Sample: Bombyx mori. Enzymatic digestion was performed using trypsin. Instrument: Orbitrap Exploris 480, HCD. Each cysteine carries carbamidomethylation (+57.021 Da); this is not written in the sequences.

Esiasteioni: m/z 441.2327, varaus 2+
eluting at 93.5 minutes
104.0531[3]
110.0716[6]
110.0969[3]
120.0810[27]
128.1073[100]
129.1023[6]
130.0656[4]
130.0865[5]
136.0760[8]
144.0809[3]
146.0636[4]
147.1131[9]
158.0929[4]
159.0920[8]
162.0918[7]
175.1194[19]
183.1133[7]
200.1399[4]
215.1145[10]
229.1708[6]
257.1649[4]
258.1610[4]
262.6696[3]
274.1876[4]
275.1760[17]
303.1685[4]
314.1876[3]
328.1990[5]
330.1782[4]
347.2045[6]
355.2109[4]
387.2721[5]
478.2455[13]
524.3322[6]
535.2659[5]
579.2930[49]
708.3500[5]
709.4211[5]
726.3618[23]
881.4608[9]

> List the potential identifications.
  [Acetyl]-LFTMTAR (confidence 0.85)
  another sequence or form (confidence 0.15)

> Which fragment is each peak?
immonium M at 104.05, immonium F at 120.08, a1 at 128.11, y1-NH3 at 158.09, y1 at 175.12, a2 at 275.18, b2 at 303.17, y3-NH3 at 330.18, y3 at 347.20, y4 at 478.25, y5 at 579.29, y6-H2O at 708.35, y6 at 726.36, parent at 881.46